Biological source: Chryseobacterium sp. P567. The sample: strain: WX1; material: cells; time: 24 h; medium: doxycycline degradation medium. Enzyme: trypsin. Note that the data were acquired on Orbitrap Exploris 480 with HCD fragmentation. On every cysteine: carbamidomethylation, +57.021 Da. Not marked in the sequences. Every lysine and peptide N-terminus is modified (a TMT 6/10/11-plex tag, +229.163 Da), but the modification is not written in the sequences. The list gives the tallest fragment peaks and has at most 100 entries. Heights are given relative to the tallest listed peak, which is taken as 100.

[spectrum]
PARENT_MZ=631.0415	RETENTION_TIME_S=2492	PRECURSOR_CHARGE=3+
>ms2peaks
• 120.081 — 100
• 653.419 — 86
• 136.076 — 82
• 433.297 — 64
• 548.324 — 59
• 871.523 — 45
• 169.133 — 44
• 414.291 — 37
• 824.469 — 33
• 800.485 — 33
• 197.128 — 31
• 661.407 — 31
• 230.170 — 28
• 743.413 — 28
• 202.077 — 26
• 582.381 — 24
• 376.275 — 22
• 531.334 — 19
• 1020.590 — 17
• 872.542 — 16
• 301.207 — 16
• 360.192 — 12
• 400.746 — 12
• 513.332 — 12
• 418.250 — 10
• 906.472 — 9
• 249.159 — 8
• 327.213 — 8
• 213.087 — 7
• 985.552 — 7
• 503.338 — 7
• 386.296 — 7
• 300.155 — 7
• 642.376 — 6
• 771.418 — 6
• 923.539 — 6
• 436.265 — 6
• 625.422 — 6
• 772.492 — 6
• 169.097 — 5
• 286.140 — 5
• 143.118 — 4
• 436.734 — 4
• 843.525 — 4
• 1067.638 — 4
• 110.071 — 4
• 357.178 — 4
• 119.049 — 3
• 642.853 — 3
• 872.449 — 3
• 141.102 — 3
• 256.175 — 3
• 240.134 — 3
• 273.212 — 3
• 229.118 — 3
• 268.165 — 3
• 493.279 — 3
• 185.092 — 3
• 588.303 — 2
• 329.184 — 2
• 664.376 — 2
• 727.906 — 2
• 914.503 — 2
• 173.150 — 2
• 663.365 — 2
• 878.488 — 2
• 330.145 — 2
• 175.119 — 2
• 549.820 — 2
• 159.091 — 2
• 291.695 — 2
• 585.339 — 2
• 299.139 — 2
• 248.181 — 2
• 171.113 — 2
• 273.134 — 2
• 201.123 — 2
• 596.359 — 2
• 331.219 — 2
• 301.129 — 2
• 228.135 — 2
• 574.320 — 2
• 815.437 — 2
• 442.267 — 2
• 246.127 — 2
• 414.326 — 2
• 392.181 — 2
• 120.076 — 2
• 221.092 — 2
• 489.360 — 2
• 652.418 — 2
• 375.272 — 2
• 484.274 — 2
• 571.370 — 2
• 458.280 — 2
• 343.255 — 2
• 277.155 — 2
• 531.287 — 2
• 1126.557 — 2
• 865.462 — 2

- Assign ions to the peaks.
  376.275 y1+ +K, 433.297 y2+ +G, 548.324 y3+ +D, 661.407 y4+ +I, 824.469 y5+ +Y, 923.539 y6+ +V, 1020.590 y7+ +P, 493.279 y12+++, 301.207 b1+ +A, 414.291 b2+ +I, 582.381 b4+ +PA, 653.419 b5+ +A, 800.485 b6+ +F, 871.523 b7+ +A, 1067.638 b9+ +PV, 273.212 a1+, 386.296 a2+, 625.422 a5+, 772.492 a6+, 843.525 a7+, 141.102 internal PA-CO, 169.097 internal PA, 169.133 internal PV-CO, 197.128 internal PV, 201.123 internal ID-CO, 229.118 internal ID, 240.134 internal PAA, 249.159 internal YI-CO, 268.165 internal APV, 277.155 internal YI, 286.140 internal IDG, 360.192 internal PVY, 392.181 internal YID, 588.303 internal PVYID, 120.081 imm. F, 136.076 imm. Y, 230.170 cleaved tag

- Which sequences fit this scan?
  {"AIPAAFAPVYIDGK": "near certain"}